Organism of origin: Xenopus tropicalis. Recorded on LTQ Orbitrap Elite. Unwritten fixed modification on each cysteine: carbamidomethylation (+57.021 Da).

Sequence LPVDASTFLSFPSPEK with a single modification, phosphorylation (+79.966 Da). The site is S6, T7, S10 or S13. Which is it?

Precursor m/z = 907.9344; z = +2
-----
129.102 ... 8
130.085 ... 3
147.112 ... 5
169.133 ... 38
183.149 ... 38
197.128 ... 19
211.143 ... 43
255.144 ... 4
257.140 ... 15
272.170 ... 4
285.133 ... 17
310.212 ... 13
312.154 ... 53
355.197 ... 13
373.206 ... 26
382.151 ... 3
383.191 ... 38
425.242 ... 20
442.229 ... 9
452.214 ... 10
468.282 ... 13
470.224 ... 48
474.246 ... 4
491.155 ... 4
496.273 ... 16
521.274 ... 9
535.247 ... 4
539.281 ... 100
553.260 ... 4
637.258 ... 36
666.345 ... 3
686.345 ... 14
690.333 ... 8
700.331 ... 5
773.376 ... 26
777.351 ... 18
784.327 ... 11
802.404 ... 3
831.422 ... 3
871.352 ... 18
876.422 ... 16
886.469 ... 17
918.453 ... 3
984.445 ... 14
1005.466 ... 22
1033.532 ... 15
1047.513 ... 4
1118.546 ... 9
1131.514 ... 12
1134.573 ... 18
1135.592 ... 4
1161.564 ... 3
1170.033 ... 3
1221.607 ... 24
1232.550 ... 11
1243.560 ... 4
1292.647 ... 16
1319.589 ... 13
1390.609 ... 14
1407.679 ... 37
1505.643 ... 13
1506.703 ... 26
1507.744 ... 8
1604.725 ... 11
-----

The ion evidence from y5 at 637.258 and y6 at 784.327 matches a modified S13 and not a modification on S10. Take y5 at 637.258, y7 at 871.352 and y8 at 984.445: this evidence fits S13 and not T7. The assignment to S13 agrees with y5 at 637.258, y7 at 871.352 and y8 at 984.445, while the assignment to S6 does not. S13 is the site: LPVDASTFLSFPS(ph)PEK.

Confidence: 99%
Annotated peaks:
y5-H3PO4: 539.28
internal PVD: 312.15
internal PVDAS: 470.22
b2: 211.14
internal PV-CO: 169.13
internal PVDA: 383.19
a2: 183.15
y13-H3PO4: 1407.68
y5: 637.26
y3: 373.21
y7-H3PO4: 773.38
y11-H3PO4: 1221.61
b4: 425.24
internal PV: 197.13
y7: 871.35
y10-H3PO4: 1134.57
y8-H3PO4: 886.47
b5: 496.27
y12-H3PO4: 1292.65
y9-H3PO4: 1033.53
y12: 1390.61
y8: 984.45
y6-H3PO4: 686.35
y3-H2O: 355.20
y13: 1505.64
b3: 310.21
y11: 1319.59
a5: 468.28
y9: 1131.51
y14: 1604.73
y10: 1232.55
y6: 784.33
y4-H3PO4: 442.23
y1-H2O: 129.10
y1: 147.11
y10-H3PO4 M+1: 1135.59
internal PS(ph)PE: 491.16
y15-H3PO4++: 802.40
y1-NH3: 130.09
b7-H2O: 666.35
b8: 831.42